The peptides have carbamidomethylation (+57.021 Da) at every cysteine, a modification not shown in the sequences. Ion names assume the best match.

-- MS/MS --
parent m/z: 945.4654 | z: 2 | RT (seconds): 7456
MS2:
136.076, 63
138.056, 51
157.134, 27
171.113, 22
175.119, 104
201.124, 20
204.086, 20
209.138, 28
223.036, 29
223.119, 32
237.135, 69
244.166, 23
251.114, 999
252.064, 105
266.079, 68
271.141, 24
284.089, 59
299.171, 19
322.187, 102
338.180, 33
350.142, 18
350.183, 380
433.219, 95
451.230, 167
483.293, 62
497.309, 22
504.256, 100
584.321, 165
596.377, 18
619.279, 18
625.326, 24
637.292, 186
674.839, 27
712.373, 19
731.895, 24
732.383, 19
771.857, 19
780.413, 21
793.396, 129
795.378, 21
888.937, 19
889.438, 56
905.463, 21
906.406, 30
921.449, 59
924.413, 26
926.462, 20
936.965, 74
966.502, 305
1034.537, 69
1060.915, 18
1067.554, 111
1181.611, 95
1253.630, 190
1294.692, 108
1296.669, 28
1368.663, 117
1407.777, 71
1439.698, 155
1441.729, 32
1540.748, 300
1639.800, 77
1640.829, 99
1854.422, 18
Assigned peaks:
- immonium Y, 136.076
- internal LG, 171.113
- y1, 175.119
- internal VT, 201.124
- internal HV-CO, 209.138
- a2, 223.119
- internal HV, 237.135
- b2, 251.114
- a3, 322.187
- y2, 338.180
- b3, 350.183
- b4-H2O, 433.219
- b4, 451.230
- b5-H2O, 504.256
- y4, 584.321
- b6-H2O, 619.279
- b6, 637.292
- y15²⁺, 888.937
- b8-H2O, 906.406
- b8, 924.413
- precursor-NH3²⁺, 936.965
- y8, 966.502
- y9, 1067.554
- y10, 1253.630
- y11, 1368.663
- y12, 1439.698
- y13, 1540.748
- y14, 1639.800
Assignment: [+42.0106]-AHVTADWTPLGDVFYR (99%)
Modifications: acetylation on the N-terminus; Mass error: +2.9 ppm; Matched intensity: 72%; Backbone bonds with an ion: 11 of 15; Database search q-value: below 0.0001; Taxon: Nematostella vectensis; Precursor neutral mass: 1888.916 Da; Residues whose order the peaks leave open: P9-D12, V13-F14

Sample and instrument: Species of origin: Nematostella vectensis. Digestion protease: trypsin. Peptides were fragmented with HCD and the spectra were recorded on Q Exactive.